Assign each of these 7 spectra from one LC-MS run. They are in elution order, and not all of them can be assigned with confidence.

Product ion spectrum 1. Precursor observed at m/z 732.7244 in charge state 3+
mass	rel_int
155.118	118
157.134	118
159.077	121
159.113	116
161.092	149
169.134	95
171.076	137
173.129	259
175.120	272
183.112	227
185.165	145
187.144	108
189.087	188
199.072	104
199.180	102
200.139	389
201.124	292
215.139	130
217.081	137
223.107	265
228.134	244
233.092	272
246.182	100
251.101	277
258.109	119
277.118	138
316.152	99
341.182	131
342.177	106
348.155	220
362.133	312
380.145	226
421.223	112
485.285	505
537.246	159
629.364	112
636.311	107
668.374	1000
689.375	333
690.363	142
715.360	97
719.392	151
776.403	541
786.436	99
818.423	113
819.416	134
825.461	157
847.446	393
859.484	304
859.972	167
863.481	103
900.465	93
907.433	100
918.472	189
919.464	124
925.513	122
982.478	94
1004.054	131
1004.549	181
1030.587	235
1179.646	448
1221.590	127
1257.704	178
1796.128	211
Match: YSEVFEAINITNNEKVVVK [90%]
PTMs: none
Share of listed intensity explained: 23%
Neutral mass: 2195.151 Da
Explained peaks: 362.133 b3-H2O, 859.484 y15++, 251.101 b2, 233.092 b2-H2O, 223.107 a2, 173.129 y3++, 1030.587 y9, 380.145 b3, 348.155 int. FEA, 1257.704 y11, 629.364 y11++, 246.182 y2, 316.152 int. SEV

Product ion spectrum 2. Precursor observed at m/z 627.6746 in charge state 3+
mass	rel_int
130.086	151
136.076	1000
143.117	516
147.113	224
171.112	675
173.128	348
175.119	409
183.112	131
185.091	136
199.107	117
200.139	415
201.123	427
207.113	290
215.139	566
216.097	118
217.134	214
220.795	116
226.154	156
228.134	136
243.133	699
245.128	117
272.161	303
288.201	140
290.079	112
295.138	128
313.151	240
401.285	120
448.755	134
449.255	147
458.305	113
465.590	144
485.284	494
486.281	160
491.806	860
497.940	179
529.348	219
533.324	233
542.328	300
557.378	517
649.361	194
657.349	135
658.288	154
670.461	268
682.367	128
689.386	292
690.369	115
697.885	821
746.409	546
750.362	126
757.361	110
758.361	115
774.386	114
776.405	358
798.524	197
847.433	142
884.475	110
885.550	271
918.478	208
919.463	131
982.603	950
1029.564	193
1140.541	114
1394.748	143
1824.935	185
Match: IEFPPPNEEARLDILK [90%]
PTMs: none
Share of listed intensity explained: 21%
Source protein: 26S proteasome regulatory subunit 8 (PSMC5, P62195)
Species: Homo sapiens
Neutral mass: 1880.002 Da
Explained peaks: 697.885 y12++, 243.133 b2, 215.139 a2, 746.409 y13++, 147.113 y1, 649.361 y11++, 497.940 y13+++, 130.086 y1-NH3, 1394.748 y12, 884.475 y15++

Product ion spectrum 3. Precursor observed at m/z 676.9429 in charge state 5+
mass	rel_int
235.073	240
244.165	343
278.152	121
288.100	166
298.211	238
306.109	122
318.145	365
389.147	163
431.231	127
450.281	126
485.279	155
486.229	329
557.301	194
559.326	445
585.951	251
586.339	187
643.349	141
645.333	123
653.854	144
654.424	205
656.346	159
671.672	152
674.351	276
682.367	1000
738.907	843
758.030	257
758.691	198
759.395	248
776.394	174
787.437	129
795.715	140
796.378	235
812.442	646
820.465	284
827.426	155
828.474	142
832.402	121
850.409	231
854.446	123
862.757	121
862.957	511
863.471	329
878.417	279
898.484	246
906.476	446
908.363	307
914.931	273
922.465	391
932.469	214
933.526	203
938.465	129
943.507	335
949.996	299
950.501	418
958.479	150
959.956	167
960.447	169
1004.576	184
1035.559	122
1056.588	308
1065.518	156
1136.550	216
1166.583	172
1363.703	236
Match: LLASSDPLAQIAEDKPYAELWMGTHPRGDAK [60%]; something unlisted [40%]
Neutral mass: 3379.678 Da
Explained peaks: 914.931 y16++, 758.030 y20+++, 298.211 b3, 1136.550 y20++, 643.349 y6, 795.715 y21+++, 938.465 y9

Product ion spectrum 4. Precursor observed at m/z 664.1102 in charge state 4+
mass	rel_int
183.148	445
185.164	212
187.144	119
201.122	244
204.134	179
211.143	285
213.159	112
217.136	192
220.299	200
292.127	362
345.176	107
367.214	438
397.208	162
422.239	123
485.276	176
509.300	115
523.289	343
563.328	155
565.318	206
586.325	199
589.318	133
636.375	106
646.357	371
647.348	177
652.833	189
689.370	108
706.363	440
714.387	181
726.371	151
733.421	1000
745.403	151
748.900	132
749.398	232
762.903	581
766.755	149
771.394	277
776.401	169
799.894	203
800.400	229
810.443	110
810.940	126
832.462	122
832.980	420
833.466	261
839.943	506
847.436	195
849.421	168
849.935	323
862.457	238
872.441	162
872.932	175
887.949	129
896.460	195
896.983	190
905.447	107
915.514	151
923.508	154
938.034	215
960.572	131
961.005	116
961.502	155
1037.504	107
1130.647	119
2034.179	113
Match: KSEPPPLDRVYEIPGLEPITFAGK [90%]
PTMs: none
Share of listed intensity explained: 33%
Source protein: Large ribosomal subunit protein mL37 (MRPL37, Q9BZE1)
Species: Homo sapiens
Neutral mass: 2652.412 Da
Explained peaks: 733.421 y7, 762.903 b13++, 839.943 b15++, 706.363 b12++, 367.214 y7++, 523.289 y5, 862.457 y8, 565.318 y11++, 204.134 y2, 397.208 int. EIPG, 961.502 b17++ iso1, 422.239 y4, 961.005 b17++, 345.176 b3, 636.375 y6

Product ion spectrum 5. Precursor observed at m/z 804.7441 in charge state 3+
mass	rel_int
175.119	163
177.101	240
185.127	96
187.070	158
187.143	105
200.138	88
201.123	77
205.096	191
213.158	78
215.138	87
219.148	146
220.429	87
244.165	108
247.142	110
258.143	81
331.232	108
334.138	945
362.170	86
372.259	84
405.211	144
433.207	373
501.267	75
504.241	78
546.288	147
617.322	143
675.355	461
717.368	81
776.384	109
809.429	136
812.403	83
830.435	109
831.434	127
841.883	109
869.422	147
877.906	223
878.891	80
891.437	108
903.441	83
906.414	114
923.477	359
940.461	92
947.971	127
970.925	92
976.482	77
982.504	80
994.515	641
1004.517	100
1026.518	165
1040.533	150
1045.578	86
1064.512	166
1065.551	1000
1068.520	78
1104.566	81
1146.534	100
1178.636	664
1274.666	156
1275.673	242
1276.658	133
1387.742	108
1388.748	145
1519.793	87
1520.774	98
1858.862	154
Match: GFEALIEREWLQAGHPFQQR [99%]
PTMs: none
Share of listed intensity explained: 26%
Source protein: Myotubularin-related protein 9 (MTMR9, Q96QG7)
Species: Homo sapiens
Neutral mass: 2411.210 Da
Explained peaks: 334.138 b3, 675.355 y5, 177.101 a2, 205.096 b2, 175.119 y1, 869.422 y7, 947.971 y15++, 891.437 y14++, 1004.517 y16++, 940.461 y8, 812.403 y6, 1104.566 y18++, 982.504 b17-H2O++, 1068.520 y9

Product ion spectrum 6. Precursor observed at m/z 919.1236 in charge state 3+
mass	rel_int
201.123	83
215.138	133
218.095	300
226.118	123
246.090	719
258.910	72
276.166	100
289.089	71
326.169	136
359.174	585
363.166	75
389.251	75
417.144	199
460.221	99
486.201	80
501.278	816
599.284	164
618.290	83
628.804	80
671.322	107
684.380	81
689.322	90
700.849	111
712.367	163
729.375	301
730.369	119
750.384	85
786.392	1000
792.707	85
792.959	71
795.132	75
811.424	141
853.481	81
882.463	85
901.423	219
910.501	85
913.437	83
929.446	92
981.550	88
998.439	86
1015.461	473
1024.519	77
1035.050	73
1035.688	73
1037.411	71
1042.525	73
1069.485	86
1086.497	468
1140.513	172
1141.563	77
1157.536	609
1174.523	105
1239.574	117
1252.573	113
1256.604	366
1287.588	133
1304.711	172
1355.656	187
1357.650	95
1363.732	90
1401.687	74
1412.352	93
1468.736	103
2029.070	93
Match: NMITGTAPLDGCILVVAANDGPMPQTR [99%]
PTMs: none
Share of listed intensity explained: 61%
Source protein: Elongation factor Tu, mitochondrial (TUFM, P49411)
Species: Homo sapiens
Neutral mass: 2754.349 Da
Explained peaks: 501.278 y4, 246.090 b2, 1157.536 y11, 359.174 b3, 1015.461 y9, 1086.497 y10, 1256.604 y12, 729.375 y6, 218.095 a2, 901.423 y8, 1355.656 y13, 1140.513 y11-NH3, 599.284 int. PLDGCI, 326.169 int. PLD, 215.138 int. IT, 226.118 int. PQ, 1239.574 y12-NH3, 671.322 b7-H2O, 1174.523 b12, 276.166 y2, 460.221 b4, 689.322 b7, 998.439 y9-NH3, 913.437 prec-NH3+++, 618.290 b6, 486.201 int. PLDGC, 628.804 y12++

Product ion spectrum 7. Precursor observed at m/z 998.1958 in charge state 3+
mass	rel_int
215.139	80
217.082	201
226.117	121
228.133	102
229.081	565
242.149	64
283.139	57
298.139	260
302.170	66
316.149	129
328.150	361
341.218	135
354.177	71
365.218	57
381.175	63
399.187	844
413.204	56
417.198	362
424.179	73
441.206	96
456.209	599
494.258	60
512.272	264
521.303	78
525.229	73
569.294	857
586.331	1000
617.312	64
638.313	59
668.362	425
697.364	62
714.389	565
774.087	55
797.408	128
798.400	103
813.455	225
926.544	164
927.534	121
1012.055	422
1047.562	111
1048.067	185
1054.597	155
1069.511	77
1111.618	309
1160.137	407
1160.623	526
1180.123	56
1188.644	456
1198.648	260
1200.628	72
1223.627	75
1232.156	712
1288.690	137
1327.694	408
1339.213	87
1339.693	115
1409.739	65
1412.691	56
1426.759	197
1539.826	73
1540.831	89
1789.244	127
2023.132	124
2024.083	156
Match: DTVTISGPQAPVFEFVEQLRKEGVFAK [90%]
PTMs: none
Share of listed intensity explained: 39%
Source protein: Fatty acid synthase (FASN, P49327)
Species: Homo sapiens
Neutral mass: 2991.566 Da
Explained peaks: 399.187 b4-H2O, 1232.156 y22++, 1188.644 y21++, 1012.055 y17++, 1160.137 y20++, 417.198 b4, 1111.618 y19++, 512.272 b5-H2O, 298.139 b3-H2O, 217.082 b2, 1048.067 y18++ iso1, 1288.690 y23++, 316.149 b3, 2023.132 y17, 1047.562 y18++, 1339.213 y24++, 521.303 y5, 1223.627 y22-NH3++, 354.177 int. GPQA, 302.170 int. TVT, 617.312 b6, 283.139 int. GPQ, 365.218 y3, 1180.123 y21-NH3++

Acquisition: The analysed material came from Homo sapiens. Sample conditions: strain: HEK293; material: cell lysate; extract: GFP-Trap affinity pull-down. The digesting enzyme was trypsin. Acquired on Q Exactive HF-X with HCD.